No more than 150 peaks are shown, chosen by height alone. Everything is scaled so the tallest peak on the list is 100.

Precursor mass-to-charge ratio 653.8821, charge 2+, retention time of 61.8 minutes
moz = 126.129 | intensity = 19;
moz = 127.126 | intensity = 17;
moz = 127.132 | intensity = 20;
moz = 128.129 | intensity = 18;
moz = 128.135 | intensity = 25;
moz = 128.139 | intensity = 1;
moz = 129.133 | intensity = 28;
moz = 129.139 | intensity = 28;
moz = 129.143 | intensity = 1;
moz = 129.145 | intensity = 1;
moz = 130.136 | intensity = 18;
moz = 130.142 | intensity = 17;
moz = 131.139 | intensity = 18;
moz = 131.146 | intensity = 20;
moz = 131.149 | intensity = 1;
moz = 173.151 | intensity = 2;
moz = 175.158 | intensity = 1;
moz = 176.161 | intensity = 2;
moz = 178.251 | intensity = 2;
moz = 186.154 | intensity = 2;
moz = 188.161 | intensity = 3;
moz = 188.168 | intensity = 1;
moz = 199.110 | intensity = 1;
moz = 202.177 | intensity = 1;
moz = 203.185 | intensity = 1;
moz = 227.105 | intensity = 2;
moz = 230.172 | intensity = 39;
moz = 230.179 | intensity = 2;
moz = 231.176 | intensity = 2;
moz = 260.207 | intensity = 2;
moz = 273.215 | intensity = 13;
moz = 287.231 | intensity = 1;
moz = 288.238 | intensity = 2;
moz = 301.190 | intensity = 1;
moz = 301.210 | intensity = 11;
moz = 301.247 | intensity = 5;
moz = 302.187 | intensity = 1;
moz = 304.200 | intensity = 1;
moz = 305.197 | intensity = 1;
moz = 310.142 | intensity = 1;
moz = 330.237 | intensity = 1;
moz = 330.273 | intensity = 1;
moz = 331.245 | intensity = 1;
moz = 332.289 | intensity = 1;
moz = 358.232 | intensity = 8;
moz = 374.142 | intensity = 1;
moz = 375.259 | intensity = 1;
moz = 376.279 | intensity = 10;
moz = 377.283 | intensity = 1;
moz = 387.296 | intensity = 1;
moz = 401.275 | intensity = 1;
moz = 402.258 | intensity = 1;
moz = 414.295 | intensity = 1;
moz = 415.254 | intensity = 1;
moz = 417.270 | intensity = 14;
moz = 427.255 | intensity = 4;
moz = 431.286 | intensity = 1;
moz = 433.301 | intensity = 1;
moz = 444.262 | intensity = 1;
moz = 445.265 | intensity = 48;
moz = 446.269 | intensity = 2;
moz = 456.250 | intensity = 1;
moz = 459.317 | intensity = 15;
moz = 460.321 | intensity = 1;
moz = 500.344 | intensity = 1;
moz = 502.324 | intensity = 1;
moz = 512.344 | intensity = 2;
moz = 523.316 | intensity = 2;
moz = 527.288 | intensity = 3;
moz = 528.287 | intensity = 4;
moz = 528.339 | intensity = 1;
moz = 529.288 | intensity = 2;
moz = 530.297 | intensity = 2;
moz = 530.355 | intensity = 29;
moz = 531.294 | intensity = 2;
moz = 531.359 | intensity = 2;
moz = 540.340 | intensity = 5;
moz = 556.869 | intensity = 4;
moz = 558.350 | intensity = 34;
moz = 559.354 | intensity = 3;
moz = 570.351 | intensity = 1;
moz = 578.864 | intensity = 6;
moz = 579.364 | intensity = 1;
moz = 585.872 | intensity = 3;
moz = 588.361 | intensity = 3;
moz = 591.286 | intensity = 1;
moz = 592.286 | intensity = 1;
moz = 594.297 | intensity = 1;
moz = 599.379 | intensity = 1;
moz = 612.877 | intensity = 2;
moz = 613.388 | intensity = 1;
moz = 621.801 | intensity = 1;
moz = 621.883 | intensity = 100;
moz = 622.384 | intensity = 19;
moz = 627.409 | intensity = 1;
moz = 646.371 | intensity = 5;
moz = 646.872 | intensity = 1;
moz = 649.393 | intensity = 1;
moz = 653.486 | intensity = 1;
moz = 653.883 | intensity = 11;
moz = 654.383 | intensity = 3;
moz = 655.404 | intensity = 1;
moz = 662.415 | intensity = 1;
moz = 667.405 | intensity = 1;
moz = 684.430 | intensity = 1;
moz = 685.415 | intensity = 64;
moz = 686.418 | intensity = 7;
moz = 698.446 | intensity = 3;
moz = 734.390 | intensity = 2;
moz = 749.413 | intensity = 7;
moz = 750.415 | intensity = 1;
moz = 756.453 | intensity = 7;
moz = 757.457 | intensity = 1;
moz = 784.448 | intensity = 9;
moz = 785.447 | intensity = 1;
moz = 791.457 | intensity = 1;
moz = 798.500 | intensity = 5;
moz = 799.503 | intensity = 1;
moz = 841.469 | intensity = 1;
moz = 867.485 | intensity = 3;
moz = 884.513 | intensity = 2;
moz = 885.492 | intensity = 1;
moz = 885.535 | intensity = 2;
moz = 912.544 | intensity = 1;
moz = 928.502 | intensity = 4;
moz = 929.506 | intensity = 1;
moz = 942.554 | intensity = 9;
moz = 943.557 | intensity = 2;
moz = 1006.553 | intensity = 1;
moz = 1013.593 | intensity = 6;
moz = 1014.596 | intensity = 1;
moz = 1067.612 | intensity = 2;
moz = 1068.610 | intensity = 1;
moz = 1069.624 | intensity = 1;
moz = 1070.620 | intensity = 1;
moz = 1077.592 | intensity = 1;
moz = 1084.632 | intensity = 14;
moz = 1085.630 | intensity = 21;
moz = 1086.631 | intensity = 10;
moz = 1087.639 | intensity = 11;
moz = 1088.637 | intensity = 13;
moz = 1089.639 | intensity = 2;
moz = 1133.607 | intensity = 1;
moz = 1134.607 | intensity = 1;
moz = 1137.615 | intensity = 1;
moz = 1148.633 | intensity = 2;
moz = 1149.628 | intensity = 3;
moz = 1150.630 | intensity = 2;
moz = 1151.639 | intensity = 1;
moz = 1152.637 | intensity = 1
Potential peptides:
* (+229.16)-AGSIPEM(+15.99)K(+229.16) 99%
Modifications: a TMT 6/10/11-plex tag on the N-terminus, oxidation on M7 and a TMT 6/10/11-plex tag on K8; Elemental formula: C51[13C]8H101N11[15N]2O17S; Theoretical neutral mass: 1305.7368 Da; Matched intensity: 78%; Bonds covered: 6 of 7
Fragment ions: 126.13 reporter ion | 127.13 reporter ion | 127.13 reporter ion | 128.13 reporter ion | 128.14 reporter ion | 128.14 reporter ion | 129.13 reporter ion | 129.14 reporter ion | 129.14 reporter ion | 129.15 reporter ion | 130.14 reporter ion | 130.14 reporter ion | 131.14 reporter ion | 131.15 reporter ion | 131.15 reporter ion | 230.17 tag ion | 231.18 tag ion 13C | 273.22 a1 | 301.21 b1 | 330.24 a2 | 358.23 b2 | 374.14 PEM(+15.99) internal | 376.28 y1 | 377.28 y1 13C | 417.27 a3 | 427.26 b3-H2O | 445.27 b3 | 446.27 b3 13C | 459.32 y2-CH4SO | 460.32 y2-CH4SO 13C | 523.32 y2 | 530.36 a4 | 531.36 a4 13C | 540.34 b4-H2O | 558.35 b4 | 559.35 b4 13C | 588.36 y3-CH4SO | 621.88 p-CH4SO++ | 622.38 p-CH4SO++ 13C | 653.88 p++ | 654.38 p++ 13C | 685.42 y4-CH4SO | 686.42 y4-CH4SO 13C | 749.41 y4 | 750.42 y4 13C | 756.45 a6 | 757.46 a6 13C | 784.45 b6 | 785.45 b6 13C | 798.50 y5-CH4SO | 799.50 y5-CH4SO 13C | 867.49 b7-CH4SO | 885.54 y6-CH4SO | 942.55 y7-CH4SO | 943.56 y7-CH4SO 13C | 1006.55 y7

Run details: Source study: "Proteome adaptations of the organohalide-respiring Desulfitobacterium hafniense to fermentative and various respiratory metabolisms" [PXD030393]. Origin (species): Desulfitobacterium hafniense DCB-2. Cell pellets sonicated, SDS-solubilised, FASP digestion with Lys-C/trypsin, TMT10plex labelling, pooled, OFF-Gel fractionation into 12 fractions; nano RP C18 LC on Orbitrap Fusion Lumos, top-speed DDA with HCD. Peptides were generated by digestion with trypsin. MS2 spectra: HCD, acquired on Orbitrap Fusion Lumos.